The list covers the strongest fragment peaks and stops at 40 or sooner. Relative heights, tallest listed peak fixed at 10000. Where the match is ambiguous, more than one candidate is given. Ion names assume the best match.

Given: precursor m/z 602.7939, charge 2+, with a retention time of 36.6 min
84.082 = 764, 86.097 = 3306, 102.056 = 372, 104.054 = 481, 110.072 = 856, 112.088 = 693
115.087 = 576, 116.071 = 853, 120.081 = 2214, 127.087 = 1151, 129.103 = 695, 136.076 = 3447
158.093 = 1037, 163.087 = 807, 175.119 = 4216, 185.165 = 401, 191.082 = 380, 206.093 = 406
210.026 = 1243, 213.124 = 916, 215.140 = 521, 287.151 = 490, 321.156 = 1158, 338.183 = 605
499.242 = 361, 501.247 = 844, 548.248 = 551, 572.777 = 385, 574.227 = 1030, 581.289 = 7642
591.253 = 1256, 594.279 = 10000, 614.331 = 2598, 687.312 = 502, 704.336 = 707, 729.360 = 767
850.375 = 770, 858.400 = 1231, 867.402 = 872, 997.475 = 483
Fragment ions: 86.097 [imm. L/I]; 102.056 [imm. E]; 112.088 [imm. R-NH3]; 120.081 [imm. F]; 136.076 [imm. Y]; 158.093 [y(1)-NH3]; 163.087 [a(1)]; 175.119 [y(1)]; 191.082 [b(1)]; 321.156 [y(2)-NH3]; 338.183 [y(2)]; 499.242 [y(7)-NH3²⁺]; 501.247 [y(3)]; 574.227 [b(4)-NH3]; 591.253 [b(4)]; 594.279 [precursor-NH3²⁺]; 614.331 [y(4)]; 687.312 [b(5)-NH3]; 704.336 [b(5)]; 729.360 [y(5)]; 850.375 [b(6)-NH3]; 858.400 [y(6)]; 867.402 [b(6)]; 997.475 [y(7)-NH3]
Putative IDs:
- [Carbamyl]-FREDLYYR: 90%
Modified residues: carbamylation on the N-terminus
Calculated mass: 1203.5673 Da
Matched intensity: 69%
Measured neutral mass: 1203.573 Da
Order taken from the database: none

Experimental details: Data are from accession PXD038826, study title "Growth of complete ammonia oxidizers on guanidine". Sample source (organism): Candidatus Nitrospira inopinata. The peptides come from proteins digested with trypsin. Fragmentation: HCD; instrument: Q Exactive HF.